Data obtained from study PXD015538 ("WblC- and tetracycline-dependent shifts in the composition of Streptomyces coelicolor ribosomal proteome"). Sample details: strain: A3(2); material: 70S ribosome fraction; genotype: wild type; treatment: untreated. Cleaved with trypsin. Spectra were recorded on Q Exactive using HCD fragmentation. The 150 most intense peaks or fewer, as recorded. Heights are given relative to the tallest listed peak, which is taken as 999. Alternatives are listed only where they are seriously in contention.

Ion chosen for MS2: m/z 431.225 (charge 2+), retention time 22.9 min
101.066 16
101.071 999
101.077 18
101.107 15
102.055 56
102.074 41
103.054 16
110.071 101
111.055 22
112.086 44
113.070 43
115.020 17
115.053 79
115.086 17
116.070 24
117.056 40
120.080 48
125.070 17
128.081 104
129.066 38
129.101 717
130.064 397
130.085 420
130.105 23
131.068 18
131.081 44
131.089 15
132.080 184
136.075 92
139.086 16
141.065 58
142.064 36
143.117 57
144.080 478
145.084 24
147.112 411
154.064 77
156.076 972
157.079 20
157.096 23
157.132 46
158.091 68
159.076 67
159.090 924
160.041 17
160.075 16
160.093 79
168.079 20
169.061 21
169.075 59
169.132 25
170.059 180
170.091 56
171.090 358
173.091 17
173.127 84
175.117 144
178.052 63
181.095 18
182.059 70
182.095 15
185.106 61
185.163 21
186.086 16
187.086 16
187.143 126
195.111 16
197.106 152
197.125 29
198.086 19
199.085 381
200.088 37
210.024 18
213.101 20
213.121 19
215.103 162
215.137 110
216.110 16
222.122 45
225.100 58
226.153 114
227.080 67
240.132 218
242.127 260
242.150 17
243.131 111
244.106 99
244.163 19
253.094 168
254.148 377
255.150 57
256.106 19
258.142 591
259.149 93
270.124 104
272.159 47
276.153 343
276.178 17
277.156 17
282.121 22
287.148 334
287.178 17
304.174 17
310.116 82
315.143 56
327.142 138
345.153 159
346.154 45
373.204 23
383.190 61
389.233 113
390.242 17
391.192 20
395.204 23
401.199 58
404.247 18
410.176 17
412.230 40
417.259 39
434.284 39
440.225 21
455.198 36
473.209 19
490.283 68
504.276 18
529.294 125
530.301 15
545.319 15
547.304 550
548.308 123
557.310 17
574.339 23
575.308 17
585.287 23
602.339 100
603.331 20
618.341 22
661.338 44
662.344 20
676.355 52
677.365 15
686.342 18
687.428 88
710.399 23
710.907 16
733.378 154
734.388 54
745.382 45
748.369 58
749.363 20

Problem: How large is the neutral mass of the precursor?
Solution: 860.435 Da; that is (m/z − 1.00728) times 2.

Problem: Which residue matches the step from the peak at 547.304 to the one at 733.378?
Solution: The step is 186.074; tryptophan (W) has residue mass 186.079 and matches it.

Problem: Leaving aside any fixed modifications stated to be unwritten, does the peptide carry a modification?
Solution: Yes, modified as follows: carbamidomethylation on the N-terminus.

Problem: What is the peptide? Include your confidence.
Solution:
1. [+57.0215]-AWGTIEK [0.85]

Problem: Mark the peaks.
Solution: a1 101.071, imm. K 101.107, imm. E 102.055, b1 129.066, y1-H2O 129.101, y1-NH3 130.085, y1-H2O isotope 130.105, y1 147.112, imm. W 159.090, imm. W isotope 160.093, GTI-H2O internal 254.148, GTI-H2O internal isotope 255.150, y2-H2O 258.142, y2-H2O isotope 259.149, GTI internal 272.159, y2 276.153, y2 isotope 277.156, a2 287.148, b2 315.143, WGT-H2O internal 327.142, WGT internal 345.153, WGT internal isotope 346.154, y3 389.233, GTIE internal 401.199, b4-H2O 455.198, b4 473.209, y4 490.283, y5-H2O 529.294, y5-H2O isotope 530.301, y5 547.304, y5 isotope 548.308, y6 733.378, y6 isotope 734.388

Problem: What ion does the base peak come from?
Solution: At m/z 101.071 the ion is a1, which denotes the first residue (A), charge 1+, minus CO.